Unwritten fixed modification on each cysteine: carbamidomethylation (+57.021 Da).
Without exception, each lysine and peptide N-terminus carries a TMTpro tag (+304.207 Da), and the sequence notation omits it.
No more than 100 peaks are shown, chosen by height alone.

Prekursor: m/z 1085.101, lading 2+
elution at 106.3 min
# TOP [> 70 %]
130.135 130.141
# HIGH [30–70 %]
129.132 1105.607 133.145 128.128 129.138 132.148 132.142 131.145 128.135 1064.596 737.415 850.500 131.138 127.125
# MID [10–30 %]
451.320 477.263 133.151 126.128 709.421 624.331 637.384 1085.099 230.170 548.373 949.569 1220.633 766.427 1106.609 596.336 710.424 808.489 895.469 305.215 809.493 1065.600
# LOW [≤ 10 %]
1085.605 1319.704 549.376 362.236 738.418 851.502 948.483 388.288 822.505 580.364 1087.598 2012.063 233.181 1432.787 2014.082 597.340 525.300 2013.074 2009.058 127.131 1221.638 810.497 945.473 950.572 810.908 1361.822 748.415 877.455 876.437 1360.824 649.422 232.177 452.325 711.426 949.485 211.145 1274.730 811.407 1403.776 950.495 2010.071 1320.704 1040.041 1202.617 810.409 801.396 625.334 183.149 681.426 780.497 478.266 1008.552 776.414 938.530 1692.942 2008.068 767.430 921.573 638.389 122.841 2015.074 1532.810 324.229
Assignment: GDFLIVDPIEEGEK [confident]
Calculated monoisotopic mass: 2168.1862 Da | Explained intensity: 89% | Bonds covered: 13 of 13 | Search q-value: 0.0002
Fragment annotation: 126.128 [reporter]; 127.125 [reporter]; 127.131 [reporter]; 128.128 [reporter]; 128.135 [reporter]; 129.132 [reporter]; 129.138 [reporter]; 130.135 [reporter]; 130.141 [reporter]; 131.138 [reporter]; 131.145 [reporter]; 132.142 [reporter]; 132.148 [reporter]; 133.145 [reporter]; 133.151 [reporter]; 183.149 [internal-PI-CO]; 211.145 [internal-PI]; 305.215 [tag ion]; 362.236 [b1]; 451.320 [y1]; 452.325 [y1 iso1]; 477.263 [b2]; 478.266 [b2 iso1]; 580.364 [y2]; 596.336 [a3]; 597.340 [a3 iso1]; 624.331 [b3]; 625.334 [b3 iso1]; 637.384 [y3]; 638.389 [y3 iso1]; 709.421 [a4]; 710.424 [a4 iso1]; 711.426 [a4 iso2]; 737.415 [b4]; 738.418 [b4 iso1]; 748.415 [y4-H2O]; 766.427 [y4]; 767.430 [y4 iso1]; 822.505 [a5]; 850.500 [b5]; 851.502 [b5 iso1]; 877.455 [y5-H2O]; 895.469 [y5]; 921.573 [a6]; 949.569 [b6]; 950.572 [b6 iso1]; 1008.552 [y6]; 1064.596 [b7]; 1065.600 [b7 iso1]; 1085.099 [precursor²⁺]; 1085.605 [precursor²⁺ iso1]; 1087.598 [y7-H2O]; 1105.607 [y7]; 1106.609 [y7 iso1]; 1202.617 [y8-H2O]; 1220.633 [y8]; 1221.638 [y8 iso1]; 1274.730 [b9]; 1319.704 [y9]; 1320.704 [y9 iso1]; 1403.776 [b10]; 1432.787 [y10]; 1532.810 [b11]; 1692.942 [y12]

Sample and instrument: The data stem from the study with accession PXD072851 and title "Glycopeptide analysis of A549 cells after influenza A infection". Experimental condition: organism: Homo sapiens; influenza A virus; strain: A549; material: cells; fraction: F13. The digest was prepared with trypsin. The experiment used HCD for fragmentation.